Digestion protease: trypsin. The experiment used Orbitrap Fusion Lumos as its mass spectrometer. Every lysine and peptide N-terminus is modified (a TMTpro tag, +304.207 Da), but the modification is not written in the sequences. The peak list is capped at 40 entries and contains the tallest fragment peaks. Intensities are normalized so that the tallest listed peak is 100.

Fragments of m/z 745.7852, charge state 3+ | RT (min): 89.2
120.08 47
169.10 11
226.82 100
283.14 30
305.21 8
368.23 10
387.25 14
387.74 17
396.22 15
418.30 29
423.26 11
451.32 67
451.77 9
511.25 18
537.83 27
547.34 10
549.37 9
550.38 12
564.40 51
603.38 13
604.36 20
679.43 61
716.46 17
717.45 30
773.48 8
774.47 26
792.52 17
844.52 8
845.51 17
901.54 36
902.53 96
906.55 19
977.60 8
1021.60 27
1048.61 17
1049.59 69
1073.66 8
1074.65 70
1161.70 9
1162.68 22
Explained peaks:
Imm-F 120.08
internal PA 169.10
internal PAN 283.14
whole tag 305.21
internal IPAN 396.22
b1 418.30
y1 451.32
internal PANLD 511.25
y7^2 537.83
y2 564.40
b3 603.38
y3 679.43
b4 716.46
b5 773.48
y4 792.52
b6 844.52
y14^2 845.51
b7 901.54
y5 906.55
y6 977.60
b8 1048.61
y7 1074.65
b9 1161.70
First choice: IQGIGAGFIPANLDLK (99%)
Chemical formula: C91[13C]14H173N21[15N]4O27
Calculated monoisotopic mass: 2234.3284 Da
Mass error: +2.4 ppm
Bonds covered: 15 of 15
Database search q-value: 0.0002
Observed mass: 2234.334 Da
Order not fixed by the main ion series: none